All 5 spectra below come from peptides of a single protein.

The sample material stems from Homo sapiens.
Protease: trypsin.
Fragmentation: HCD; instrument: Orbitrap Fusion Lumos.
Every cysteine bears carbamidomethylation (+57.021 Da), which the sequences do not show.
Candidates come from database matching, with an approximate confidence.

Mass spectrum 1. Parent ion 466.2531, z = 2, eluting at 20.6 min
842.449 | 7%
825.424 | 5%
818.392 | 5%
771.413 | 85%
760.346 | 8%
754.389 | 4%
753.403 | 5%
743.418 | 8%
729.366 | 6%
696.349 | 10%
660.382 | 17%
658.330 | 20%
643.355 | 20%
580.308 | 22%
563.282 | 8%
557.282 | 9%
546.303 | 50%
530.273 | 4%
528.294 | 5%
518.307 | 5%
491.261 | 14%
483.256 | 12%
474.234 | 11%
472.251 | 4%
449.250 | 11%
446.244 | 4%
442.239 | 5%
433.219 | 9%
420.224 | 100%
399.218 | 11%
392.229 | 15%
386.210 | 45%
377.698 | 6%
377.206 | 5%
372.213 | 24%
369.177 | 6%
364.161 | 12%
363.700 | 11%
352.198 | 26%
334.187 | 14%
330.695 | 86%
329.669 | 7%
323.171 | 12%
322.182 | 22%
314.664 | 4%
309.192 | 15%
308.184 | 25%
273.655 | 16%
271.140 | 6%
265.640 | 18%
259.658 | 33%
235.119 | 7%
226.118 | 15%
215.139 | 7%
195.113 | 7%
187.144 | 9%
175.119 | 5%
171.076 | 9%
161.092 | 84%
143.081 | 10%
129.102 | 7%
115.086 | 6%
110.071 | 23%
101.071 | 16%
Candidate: ITHPPPQAA
Certainty: 99%
Peak assignments:
internal PPPQ: 420.224
b(7): 771.413
y(2): 161.092
b(5): 546.303
b(3): 352.198
imm H: 110.071
y(6): 580.308
b(6) 2+: 322.182
b(6): 643.355
b(5) 2+: 273.655
imm Q: 101.071
internal PQ: 226.118
b(3)-H2O: 334.187
internal PPPQA: 491.261
y(5): 483.256
internal PPQ: 323.171
b(4): 449.250
y(2)-H2O: 143.081
a(2): 187.144
internal THPP: 433.219
y(6)-NH3: 563.282
a(7): 743.418
internal PP: 195.113
b(2): 215.139
internal HP: 235.119
b(8): 842.449
b(7)-NH3 2+: 377.698
y(4)-NH3: 369.177
y(3)-H2O: 271.140
a(5): 518.307
b(5)-H2O: 528.294
b(8)-NH3: 825.424
b(7)-H2O: 753.403
b(7)-H2O 2+: 377.206
b(7)-NH3: 754.389

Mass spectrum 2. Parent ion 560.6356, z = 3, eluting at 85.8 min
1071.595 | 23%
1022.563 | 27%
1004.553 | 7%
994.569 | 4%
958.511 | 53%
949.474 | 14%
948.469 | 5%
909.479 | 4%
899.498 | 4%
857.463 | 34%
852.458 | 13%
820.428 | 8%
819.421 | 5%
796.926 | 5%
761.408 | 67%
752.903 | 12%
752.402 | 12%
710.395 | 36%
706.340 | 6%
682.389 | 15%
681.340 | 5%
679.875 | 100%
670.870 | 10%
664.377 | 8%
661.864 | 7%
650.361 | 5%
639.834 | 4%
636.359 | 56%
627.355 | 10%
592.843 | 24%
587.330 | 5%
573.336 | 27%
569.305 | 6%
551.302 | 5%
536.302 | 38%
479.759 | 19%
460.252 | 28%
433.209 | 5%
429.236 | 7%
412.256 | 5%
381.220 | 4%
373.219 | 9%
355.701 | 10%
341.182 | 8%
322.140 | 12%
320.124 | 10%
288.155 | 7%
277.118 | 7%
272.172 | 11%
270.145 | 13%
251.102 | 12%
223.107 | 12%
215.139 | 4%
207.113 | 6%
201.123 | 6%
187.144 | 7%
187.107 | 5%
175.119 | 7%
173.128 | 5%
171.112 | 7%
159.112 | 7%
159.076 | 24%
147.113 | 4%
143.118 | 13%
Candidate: SAYSSLLTFHLSTPR
Certainty: 90%
Peak assignments:
y(12) 2+: 679.875
y(13) 2+: 761.408
y(11) 2+: 636.359
y(8): 958.511
y(9) 2+: 536.302
y(6): 710.395
y(7): 857.463
y(4): 460.252
y(5): 573.336
y(10) 2+: 592.843
b(2): 159.076
y(9): 1071.595
y(8) 2+: 479.759
internal SSL-H2O: 270.145
internal YS: 251.102
b(3): 322.140
internal YS-CO: 223.107
y(13)-H2O 2+ 13C: 752.903
y(13)-H2O 2+: 752.402
y(2): 272.172
y(11)-H2O 2+: 627.355
y(6) 2+: 355.701
y(12)-H2O 2+: 670.870
y(3): 373.219
internal SSL: 288.155
y(1): 175.119
y(7) 2+: 429.236
internal LT-CO: 187.144
internal SL: 201.123
internal SL-CO: 173.128
y(14) 2+: 796.926
internal LT: 215.139

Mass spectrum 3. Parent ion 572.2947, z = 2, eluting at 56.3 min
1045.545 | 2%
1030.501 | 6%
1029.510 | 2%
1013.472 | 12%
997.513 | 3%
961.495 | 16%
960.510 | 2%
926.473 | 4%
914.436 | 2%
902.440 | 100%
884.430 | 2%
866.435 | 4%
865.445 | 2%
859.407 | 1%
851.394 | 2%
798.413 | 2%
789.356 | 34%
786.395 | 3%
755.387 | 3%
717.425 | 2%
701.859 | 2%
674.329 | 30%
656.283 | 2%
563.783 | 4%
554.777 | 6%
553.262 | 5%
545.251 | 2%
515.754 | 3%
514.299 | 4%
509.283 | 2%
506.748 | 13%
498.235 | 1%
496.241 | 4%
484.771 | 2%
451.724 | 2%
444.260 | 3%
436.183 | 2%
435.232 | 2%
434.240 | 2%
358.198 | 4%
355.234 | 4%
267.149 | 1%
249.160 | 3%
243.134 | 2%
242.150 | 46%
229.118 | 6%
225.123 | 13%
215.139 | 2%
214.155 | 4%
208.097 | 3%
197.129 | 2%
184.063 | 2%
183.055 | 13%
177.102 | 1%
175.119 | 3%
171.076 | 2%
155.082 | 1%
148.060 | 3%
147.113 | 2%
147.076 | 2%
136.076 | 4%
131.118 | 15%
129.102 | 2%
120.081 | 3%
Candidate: LQLDCRPLE
Certainty: 99%
Peak assignments:
y(7): 902.440
b(2): 242.150
y(6): 789.356
y(5): 674.329
b(2)-NH3: 225.123
y(8)-H2O 2+: 506.748
y(8)-NH3: 1013.472
internal LD: 229.118
y(8): 1030.501
y(3): 358.198
a(2): 214.155
parent-NH3 2+: 563.783
y(4): 514.299
b(3): 355.234
b(6): 786.395
y(8) 2+: 515.754
y(1): 148.060
y(7) 2+: 451.724
y(2)-H2O: 243.134
y(7)-H2O: 884.430
internal LDCR: 545.251

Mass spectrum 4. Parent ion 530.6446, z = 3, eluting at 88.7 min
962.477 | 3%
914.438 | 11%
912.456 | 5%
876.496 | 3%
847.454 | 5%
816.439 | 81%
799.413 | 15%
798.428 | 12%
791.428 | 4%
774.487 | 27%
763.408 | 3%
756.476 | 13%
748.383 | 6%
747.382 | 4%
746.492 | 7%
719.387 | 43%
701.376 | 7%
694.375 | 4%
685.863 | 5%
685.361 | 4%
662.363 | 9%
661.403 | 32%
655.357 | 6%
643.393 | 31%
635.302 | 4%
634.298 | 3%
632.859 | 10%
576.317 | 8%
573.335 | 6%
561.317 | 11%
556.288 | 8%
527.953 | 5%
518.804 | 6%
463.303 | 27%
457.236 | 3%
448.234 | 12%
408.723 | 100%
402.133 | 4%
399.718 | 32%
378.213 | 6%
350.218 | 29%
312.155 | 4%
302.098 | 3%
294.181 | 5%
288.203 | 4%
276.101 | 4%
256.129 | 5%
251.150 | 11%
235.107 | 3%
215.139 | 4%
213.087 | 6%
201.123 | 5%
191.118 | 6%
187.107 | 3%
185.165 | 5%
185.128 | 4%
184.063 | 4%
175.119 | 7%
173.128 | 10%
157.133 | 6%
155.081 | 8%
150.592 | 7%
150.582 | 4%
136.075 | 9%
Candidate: LHVLPTLPGTLCLR
Certainty: 99%
Peak assignments:
y(7) 2+: 408.723
y(7): 816.439
y(6): 719.387
b(6): 661.403
y(7)-H2O 2+: 399.718
b(6)-H2O: 643.393
b(3): 350.218
b(7): 774.487
b(4): 463.303
y(7)-NH3: 799.413
b(7)-H2O: 756.476
y(3): 448.234
y(7)-H2O: 798.428
y(4): 561.317
b(2): 251.150
y(5): 662.363
internal PG: 155.081
y(1): 175.119
y(6)-H2O: 701.376
a(7): 746.492
internal PGT: 256.129
y(2): 288.203
internal TL: 215.139

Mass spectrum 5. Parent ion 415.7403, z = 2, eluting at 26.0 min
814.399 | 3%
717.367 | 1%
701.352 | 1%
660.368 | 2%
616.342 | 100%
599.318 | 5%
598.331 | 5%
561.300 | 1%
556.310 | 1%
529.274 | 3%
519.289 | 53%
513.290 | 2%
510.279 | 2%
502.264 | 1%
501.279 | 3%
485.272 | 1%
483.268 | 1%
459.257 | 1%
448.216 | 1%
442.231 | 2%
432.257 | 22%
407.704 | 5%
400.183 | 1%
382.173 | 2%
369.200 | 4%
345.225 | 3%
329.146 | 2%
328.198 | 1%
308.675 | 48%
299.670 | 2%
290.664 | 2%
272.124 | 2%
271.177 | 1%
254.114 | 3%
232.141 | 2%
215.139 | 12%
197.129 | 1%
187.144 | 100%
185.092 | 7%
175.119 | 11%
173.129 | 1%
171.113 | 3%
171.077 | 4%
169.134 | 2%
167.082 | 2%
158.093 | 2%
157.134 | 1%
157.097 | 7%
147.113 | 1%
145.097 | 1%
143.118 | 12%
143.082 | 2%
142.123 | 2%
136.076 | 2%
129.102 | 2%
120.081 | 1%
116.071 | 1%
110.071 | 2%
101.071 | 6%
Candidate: TLPSSGLR
Certainty: 99%
Peak assignments:
a(2): 187.144
y(6): 616.342
y(5): 519.289
y(6) 2+: 308.675
y(4): 432.257
b(2): 215.139
internal GL-CO: 143.118
y(1): 175.119
internal PS-CO: 157.097
internal PS: 185.092
y(6)-H2O: 598.331
y(6)-NH3: 599.318
internal PSS-H2O: 254.114
y(3): 345.225
y(5)-H2O: 501.279
internal GL: 171.113
y(1)-NH3: 158.093
internal PSS: 272.124
internal PSSGL: 442.231
internal PSSG: 329.146
y(6)-H2O 2+: 299.670
internal PS-H2O: 167.082
y(5)-NH3: 502.264
b(2)-H2O: 197.129
y(3)-NH3: 328.198
y(2)-NH3: 271.177

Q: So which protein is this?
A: Inhibin beta E chain (INHBE, P58166).

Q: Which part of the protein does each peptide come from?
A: ITHPPPQAA (63-71), SAYSSLLTFHLSTPR (103-117), LHVLPTLPGTLCLR (128-141), TLPSSGLR (172-179), LQLDCRPLE (188-196).

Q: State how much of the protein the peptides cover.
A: covered=55; length=350 residues; coverage=16%